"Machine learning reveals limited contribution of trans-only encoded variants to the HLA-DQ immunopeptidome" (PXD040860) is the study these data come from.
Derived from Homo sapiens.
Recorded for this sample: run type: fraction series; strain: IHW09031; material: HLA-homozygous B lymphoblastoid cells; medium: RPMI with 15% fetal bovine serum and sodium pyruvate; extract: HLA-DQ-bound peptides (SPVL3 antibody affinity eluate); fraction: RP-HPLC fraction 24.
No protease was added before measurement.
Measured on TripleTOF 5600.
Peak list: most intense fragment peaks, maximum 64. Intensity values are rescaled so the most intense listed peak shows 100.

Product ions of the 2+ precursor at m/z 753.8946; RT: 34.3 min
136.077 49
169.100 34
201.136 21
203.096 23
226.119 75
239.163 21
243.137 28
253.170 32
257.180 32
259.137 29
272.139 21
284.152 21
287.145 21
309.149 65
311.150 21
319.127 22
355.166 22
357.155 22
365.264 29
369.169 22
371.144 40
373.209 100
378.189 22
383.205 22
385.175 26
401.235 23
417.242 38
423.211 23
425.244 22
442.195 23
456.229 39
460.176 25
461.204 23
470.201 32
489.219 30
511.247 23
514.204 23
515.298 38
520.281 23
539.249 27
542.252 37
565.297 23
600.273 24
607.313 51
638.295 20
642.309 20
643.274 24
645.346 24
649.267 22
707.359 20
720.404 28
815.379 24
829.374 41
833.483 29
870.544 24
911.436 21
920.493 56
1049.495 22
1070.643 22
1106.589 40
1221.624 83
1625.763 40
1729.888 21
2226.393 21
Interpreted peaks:
ion	m/z
y3+	373.21
y4+	520.28
y5+	607.31
y6+	720.40
y7+	833.48
y7++	417.24
y8+	920.49
y10+	1106.59
y11+	1221.62
y2-NH3+	259.14
b4-H2O+	470.20
internal SIIS	401.24
internal SFPE	461.20
Top hit: VWDSVSIISFPEK
Estimated confidence: high, 99%
Modified residues: none
Matched intensity: 28%
Backbone bonds with an ion: 8 of 12
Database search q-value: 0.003
Residues whose order the peaks leave open: V1-W2, S4-V5, P11-K13